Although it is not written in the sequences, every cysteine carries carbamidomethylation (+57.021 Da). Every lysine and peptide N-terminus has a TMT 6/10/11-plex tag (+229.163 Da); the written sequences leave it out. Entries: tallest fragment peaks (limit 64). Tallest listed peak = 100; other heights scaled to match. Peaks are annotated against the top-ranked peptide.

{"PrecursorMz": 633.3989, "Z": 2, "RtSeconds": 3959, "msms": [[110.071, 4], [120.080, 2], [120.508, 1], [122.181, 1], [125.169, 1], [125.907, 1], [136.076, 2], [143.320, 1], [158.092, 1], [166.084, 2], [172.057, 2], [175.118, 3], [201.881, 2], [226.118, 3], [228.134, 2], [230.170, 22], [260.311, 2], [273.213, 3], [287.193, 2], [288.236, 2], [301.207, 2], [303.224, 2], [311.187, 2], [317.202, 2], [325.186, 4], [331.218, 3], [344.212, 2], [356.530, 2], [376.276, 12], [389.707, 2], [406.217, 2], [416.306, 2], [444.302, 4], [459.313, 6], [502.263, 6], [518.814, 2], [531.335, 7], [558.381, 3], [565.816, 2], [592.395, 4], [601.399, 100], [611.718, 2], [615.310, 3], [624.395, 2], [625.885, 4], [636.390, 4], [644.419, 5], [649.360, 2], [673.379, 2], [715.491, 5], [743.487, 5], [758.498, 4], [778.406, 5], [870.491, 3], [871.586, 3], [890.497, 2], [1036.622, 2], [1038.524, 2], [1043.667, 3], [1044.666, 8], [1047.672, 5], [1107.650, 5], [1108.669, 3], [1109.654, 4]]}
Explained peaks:
- cleaved tag, 230.170
- a1, 303.224
- b1, 331.218
- y1, 376.276
- a2, 416.306
- b2, 444.302
- y2-64, 459.313
- b3, 531.335
- y3-64, 558.381
- parent-64^2, 601.399
- parent-18^2, 624.395
- b4, 644.419
- a5, 715.491
- b5, 743.487
- y5-64, 758.498
- y6-64, 871.586
Top hit: TISLVM[+15.9949]K
Match confidence: 90%
Other possibilities: nothing close
Modifications: oxidation on M6; Elemental formula: C51[13C]8H106N10[15N]2O15S; Precursor error: +0.2 ppm; Matched intensity: 59%; Backbone bonds with an ion: 6 of 6; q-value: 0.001; From protein: FAD/NAD(P)-binding domain-containing protein (CBLIF, A0ABI7X8H4); Location: 436-442; Taxon: Felis catus; Order taken from the database: none

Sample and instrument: Derived from Felis catus. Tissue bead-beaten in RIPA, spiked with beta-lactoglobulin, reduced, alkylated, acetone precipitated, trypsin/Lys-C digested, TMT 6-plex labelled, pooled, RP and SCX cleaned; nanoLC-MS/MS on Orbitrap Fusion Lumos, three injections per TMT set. Experimental condition: material: kidney medulla. Peptides were produced with trypsin as the protease. Mass spectrometer: Orbitrap Fusion Lumos.